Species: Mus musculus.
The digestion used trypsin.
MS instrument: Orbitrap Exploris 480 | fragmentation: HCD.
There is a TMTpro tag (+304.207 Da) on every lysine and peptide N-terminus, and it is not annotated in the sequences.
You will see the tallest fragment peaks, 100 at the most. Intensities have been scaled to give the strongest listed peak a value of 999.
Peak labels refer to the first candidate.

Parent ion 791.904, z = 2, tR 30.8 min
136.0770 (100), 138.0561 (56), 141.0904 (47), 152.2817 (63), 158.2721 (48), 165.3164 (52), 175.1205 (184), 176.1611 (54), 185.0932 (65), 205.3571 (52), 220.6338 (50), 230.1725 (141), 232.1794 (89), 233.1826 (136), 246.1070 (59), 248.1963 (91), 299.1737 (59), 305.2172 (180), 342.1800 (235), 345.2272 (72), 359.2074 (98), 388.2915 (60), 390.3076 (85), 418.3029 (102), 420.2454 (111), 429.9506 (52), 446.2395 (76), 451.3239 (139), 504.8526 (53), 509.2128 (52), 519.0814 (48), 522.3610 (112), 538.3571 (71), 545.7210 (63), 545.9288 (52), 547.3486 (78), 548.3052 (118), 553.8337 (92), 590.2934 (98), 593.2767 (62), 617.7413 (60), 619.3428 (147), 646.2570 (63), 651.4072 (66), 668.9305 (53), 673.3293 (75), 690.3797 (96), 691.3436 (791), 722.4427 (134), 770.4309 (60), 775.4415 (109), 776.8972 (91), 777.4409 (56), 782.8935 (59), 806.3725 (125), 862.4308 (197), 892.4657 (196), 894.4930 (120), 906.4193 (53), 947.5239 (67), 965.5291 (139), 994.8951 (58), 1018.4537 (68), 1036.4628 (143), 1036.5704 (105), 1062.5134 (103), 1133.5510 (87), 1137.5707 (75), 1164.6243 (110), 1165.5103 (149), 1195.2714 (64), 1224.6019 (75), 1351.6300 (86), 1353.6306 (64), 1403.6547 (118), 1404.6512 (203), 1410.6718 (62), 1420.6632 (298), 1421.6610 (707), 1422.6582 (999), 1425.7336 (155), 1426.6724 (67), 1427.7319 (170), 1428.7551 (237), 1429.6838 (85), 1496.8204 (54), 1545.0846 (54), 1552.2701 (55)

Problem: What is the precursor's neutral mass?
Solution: Evaluating 2 × (m/z − 1.00728) gives 1581.793 Da.

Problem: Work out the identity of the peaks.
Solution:
  175.1205 y1 +R
  359.2074 y3 +PS
  446.2395 y4 +S
  590.2934 y6 +SG
  691.3436 y7 +T
  806.3725 y8 +D
  1036.4628 y10 +TE
  1165.5103 y11 +E
  418.3029 b1 +L
  547.3486 b2 +E
  777.4409 b4 +TE
  892.4657 b5 +D
  1137.5707 b8 +TSG
  1224.6019 b9 +S
  342.1800 y3-17
  673.3293 y7-18
  1018.4537 y10-18
  390.3076 a1
  782.8935 prec-18(2+)
  305.2172 whole tag

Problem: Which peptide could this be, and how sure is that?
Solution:
* LETEDTSGSPSR (99%)